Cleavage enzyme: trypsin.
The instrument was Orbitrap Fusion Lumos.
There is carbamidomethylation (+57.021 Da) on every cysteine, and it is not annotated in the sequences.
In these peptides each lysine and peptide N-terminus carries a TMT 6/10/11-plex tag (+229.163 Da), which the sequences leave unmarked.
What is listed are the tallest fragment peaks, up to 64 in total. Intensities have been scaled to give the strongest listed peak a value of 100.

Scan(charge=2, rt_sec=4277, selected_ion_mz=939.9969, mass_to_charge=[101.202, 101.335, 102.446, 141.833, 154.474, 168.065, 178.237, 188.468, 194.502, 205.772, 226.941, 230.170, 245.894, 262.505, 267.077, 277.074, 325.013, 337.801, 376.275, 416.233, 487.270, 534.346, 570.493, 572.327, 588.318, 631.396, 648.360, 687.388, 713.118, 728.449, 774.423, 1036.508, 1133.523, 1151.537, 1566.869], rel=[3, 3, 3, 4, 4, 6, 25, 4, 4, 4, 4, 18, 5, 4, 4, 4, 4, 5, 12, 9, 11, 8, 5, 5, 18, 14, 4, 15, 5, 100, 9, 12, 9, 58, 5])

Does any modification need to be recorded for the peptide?
Negative.

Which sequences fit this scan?
GEATVSFDDPPSAK [confident]

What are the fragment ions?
{"230.170": "whole tag", "376.275": "y(1)", "416.233": "b(2)", "487.270": "b(3)", "534.346": "y(3)", "588.318": "b(4)", "631.396": "y(4)", "687.388": "b(5)", "728.449": "y(5)", "774.423": "b(6)", "1036.508": "b(8)", "1133.523": "b(9)-18", "1151.537": "b(9)"}

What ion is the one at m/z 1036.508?
That peak, m/z 1036.508, is b(8): the first 8 residues (GEATVSFD), charge 1+.

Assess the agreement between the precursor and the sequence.
The mass error is +0.8 ppm, as the calculated m/z is 939.9961.

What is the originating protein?
TATA-box binding protein associated factor 15 (TAF15, A0ABI7YVL2), residues 298 to 311; it is shared, with other genes numbering 1.